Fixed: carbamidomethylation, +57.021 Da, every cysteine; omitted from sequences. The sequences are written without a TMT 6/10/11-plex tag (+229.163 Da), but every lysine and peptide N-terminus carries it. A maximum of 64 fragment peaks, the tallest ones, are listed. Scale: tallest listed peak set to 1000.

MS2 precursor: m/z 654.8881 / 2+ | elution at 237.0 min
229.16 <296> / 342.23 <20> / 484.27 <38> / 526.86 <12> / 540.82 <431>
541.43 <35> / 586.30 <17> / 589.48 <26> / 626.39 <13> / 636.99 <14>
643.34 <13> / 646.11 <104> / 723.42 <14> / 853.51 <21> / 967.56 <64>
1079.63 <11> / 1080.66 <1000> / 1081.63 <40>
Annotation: 229.16 (y2), 342.23 (y3), 586.30 (b4), 643.34 (b5), 853.51 (b7), 967.56 (b8), 1080.66 (b9), 646.11 (parent-H2O^2), 1081.63 (b9 isotope)
Suggested sequence: EGGLGPLNIPL
Probability correct: 0.99
Other candidates: none
Mods: only the fixed ones; Elemental formula: C57[13C]4H102N13[15N]O17; Calculated monoisotopic mass: 1307.7652 Da; Precursor error: -2.7 ppm; Intensity explained: 73%; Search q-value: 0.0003; Peptide ends: one end was not made by the enzyme; Residues whose order the peaks leave open: E1-L4, P6-L7, P10-L11

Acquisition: Material from Rattus norvegicus was analysed. Recorded for this sample: strain: Han Wistar (RjHan:WI); time: 12 weeks on diet; diet: CDAA and CSAA animals mixed in one TMT plex. Digestion enzyme: trypsin. Setup: Orbitrap Fusion Lumos, CID. Expect fragment mass errors of up to 0.5 m/z.